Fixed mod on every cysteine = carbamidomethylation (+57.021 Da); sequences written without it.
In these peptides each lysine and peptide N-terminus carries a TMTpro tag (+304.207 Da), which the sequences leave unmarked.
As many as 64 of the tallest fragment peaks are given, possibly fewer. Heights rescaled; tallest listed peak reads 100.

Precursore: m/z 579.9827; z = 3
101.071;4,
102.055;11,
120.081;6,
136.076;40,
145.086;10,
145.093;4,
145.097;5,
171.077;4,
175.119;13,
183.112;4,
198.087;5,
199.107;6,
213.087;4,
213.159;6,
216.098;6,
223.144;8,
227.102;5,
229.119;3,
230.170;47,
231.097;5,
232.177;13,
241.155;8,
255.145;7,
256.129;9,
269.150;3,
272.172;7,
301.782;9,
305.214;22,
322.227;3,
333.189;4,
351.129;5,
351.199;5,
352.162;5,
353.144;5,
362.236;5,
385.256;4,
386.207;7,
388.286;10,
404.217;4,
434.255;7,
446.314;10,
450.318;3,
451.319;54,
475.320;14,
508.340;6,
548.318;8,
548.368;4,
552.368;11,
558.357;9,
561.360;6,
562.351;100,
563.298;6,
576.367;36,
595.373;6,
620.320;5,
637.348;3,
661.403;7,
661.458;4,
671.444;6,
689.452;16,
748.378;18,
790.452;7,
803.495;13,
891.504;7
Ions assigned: 175.119 y_1 +R | 272.172 y_2 +P | 385.256 y_3 +I | 548.318 y_4 +Y | 661.403 y_5 +L | 790.452 y_6 +E | 434.255 b_1 +E | 563.298 b_2 +E | 620.320 b_3 +G | 748.378 b_4 +Q | 255.145 y_2-17 | 101.071 Imm-Q | 102.055 Imm-E | 136.076 Imm-Y | 305.214 cleaved tag
Assignment: EEGQVTELYIPR (very high)
Modified residues: only the fixed ones | Chemical formula: C71[13C]7H125N17[15N]2O25 | Precursor error: -0.4 ppm | Intensity explained: 24% | Bond coverage: 10 of 11 | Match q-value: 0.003 | From protein: Small ribosomal subunit protein eS21y (RPS21C, Q3E902) | Observed mass: 1736.926 Da | Cleavage: one end was not made by the enzyme | Order not fixed by the main ion series: V5-T6

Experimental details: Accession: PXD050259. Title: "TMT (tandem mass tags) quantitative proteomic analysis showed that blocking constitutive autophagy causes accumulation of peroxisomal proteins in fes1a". Taxonomy: Arabidopsis thaliana. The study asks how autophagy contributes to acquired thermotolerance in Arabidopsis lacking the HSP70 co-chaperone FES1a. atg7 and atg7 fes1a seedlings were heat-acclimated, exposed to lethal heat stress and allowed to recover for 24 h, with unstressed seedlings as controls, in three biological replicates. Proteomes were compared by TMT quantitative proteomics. Sample conditions: material: seedlings; medium: MS solid medium. The sample was digested using trypsin. The measurements used Q Exactive HF as the mass spectrometer and HCD for fragmentation.